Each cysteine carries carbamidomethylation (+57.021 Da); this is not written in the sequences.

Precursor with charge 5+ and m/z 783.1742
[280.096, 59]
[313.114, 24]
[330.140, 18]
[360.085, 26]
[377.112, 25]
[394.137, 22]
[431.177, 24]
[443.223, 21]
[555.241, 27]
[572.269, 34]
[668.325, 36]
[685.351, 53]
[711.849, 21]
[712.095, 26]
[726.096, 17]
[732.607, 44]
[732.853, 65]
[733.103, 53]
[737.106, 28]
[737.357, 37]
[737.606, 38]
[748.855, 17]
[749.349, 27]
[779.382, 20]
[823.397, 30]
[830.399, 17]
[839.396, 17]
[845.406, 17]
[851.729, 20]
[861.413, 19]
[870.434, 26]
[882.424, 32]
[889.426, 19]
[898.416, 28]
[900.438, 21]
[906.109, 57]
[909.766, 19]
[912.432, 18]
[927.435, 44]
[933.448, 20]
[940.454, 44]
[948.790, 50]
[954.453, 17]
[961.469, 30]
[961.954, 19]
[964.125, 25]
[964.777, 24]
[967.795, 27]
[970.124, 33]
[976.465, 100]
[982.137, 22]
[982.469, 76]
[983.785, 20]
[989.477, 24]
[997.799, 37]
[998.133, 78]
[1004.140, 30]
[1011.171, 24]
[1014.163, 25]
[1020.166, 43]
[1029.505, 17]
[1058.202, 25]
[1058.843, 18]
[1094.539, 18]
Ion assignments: none made
Candidate peptides: unidentified
Neutral mass: 3910.835 Da

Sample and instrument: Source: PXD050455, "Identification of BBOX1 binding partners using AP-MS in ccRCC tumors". The sample was taken from Homo sapiens. Sample details: material: cell-derived xenograft tumor; extract: HA-agarose immunoprecipitate, tryptic digest. Proteins were cut into peptides with trypsin. Instrument: Q Exactive HF (fragmentation by HCD).